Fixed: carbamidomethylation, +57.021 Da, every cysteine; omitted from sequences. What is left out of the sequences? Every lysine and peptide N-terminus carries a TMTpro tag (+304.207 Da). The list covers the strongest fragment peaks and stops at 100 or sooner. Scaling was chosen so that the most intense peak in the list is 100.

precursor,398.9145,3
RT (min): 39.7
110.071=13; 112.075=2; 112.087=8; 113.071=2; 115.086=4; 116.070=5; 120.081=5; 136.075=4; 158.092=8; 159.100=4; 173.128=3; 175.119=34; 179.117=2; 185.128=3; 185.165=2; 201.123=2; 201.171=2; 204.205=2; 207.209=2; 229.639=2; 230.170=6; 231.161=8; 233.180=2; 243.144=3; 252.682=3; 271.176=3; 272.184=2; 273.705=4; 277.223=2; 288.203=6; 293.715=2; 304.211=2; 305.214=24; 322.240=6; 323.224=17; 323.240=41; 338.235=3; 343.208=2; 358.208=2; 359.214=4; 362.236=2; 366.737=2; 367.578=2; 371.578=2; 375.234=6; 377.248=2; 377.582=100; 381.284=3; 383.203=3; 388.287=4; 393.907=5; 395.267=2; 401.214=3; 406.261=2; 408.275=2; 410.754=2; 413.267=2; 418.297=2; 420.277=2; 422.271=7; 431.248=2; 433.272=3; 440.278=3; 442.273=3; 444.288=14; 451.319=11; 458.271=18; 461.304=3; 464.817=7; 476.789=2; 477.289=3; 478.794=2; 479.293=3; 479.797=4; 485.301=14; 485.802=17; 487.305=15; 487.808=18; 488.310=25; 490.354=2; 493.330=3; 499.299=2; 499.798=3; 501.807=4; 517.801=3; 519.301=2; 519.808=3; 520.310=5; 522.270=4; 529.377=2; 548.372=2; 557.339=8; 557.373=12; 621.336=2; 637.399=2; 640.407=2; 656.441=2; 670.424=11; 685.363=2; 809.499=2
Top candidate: RLVM(+15.99)SIR
P(correct): 0.90
Monoisotopic mass: 1193.7239 Da | Error: -1.9 ppm | Matched intensity: 41% | Bond coverage: 6 of 6 | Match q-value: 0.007 | Residues whose order the peaks leave open: none
Assignments: imm(R-NH3) = 112.087 | y1-NH3 = 158.092 | y1 = 175.119 | y3-H2O²⁺ = 179.117 | b1²⁺ = 231.161 | y2-NH3 = 271.176 | y2 = 288.203 | cleaved tag = 305.214 | y3-NH3 = 358.208 | y3 = 375.234 | parent-CH4SO³⁺ = 377.582 | b4²⁺ = 410.754 | y4-CH4SO = 458.271 | b6-H2O²⁺ = 501.807 | y4 = 522.270 | y5-CH4SO = 557.339 | b2-NH3 = 557.373 | y5 = 621.336 | b3-NH3 = 656.441 | y6-CH4SO = 670.424

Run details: Sample from Homo sapiens. The protein sample was treated with trypsin for digestion. For these measurements the instrument was Orbitrap Exploris 480 and fragmentation was done by HCD.